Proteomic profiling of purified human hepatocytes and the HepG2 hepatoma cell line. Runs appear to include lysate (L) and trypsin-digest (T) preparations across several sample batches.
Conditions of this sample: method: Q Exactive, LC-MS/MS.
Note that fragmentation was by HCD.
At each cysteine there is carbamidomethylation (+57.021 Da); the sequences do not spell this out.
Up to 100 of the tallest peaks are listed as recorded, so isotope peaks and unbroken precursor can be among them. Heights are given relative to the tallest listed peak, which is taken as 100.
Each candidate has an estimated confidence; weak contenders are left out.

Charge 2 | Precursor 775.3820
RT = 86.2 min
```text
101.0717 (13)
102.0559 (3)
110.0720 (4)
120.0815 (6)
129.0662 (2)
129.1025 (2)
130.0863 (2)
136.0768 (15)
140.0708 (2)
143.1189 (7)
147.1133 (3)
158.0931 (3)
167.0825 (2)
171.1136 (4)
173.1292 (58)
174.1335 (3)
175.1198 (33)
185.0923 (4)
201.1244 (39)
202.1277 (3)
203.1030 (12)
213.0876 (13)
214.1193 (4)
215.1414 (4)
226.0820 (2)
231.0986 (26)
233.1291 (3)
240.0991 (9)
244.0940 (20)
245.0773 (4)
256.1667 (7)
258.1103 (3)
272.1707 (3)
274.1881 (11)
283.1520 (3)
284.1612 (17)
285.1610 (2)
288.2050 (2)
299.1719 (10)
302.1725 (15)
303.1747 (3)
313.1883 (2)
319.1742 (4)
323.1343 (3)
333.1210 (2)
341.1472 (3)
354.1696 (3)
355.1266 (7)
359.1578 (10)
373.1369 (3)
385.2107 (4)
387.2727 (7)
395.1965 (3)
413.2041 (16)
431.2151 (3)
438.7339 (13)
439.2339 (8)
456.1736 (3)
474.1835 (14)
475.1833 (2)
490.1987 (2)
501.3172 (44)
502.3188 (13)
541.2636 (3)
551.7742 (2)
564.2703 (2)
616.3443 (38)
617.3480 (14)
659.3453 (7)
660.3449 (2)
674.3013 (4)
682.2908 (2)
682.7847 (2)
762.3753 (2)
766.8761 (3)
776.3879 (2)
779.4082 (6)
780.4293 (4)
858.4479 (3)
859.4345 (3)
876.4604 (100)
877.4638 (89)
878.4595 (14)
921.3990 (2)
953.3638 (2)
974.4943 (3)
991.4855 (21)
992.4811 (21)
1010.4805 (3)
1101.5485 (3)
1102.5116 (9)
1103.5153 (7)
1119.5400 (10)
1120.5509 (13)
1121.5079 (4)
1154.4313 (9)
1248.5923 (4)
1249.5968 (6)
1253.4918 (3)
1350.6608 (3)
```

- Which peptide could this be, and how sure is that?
  1. SLTEQDPYN[+0.9840]NIVR (high)

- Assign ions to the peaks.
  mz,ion
101.0717,imm. Q
102.0559,imm. E
136.0768,imm. Y
158.0931,y1-NH3
173.1292,a2
174.1335,a2 M+1
175.1198,y1
185.0923,int. DP-CO
201.1244,b2
202.1277,b2 M+1
203.1030,int. TE-CO
213.0876,int. DP
215.1414,int. LT
231.0986,int. TE
240.0991,int. EQ-H2O
244.0940,int. QD
258.1103,int. EQ
274.1881,y2
284.1612,b3-H2O
302.1725,b3
303.1747,b3 M+1
341.1472,int. QDP
355.1266,int. EQD-H2O
359.1578,int. TEQ
373.1369,int. EQD
387.2727,y3
413.2041,b4-H2O
431.2151,b4
438.7339,y7++
439.2339,y7++ M+1
474.1835,int. TEQD
475.1833,int. TEQD M+1
490.1987,int. PYN[+0.9840]N
501.3172,y4
502.3188,y4 M+1
541.2636,b5-H2O
616.3443,y5
617.3480,y5 M+1
674.3013,b6
762.3753,y6-NH3
779.4082,y6
859.4345,y7-NH3
876.4604,y7
877.4638,y7 M+1
878.4595,y7 M+2
991.4855,y8
992.4811,y8 M+1
1102.5116,y9-NH3
1103.5153,y9-NH3 M+1
1119.5400,y9
1120.5509,y9 M+1
1248.5923,y10

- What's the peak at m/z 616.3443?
  m/z 616.3443 is assigned as y5, that is, the last 5 residues (NNIVR), charge 1+.

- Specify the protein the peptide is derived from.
  Methylmalonyl-CoA mutase, mitochondrial (MMUT, P22033), residues 357 to 369.

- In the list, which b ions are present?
  b2, b3, b4 and b6.

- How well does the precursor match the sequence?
  A theoretical m/z of 775.3783 puts the error at +4.8 ppm.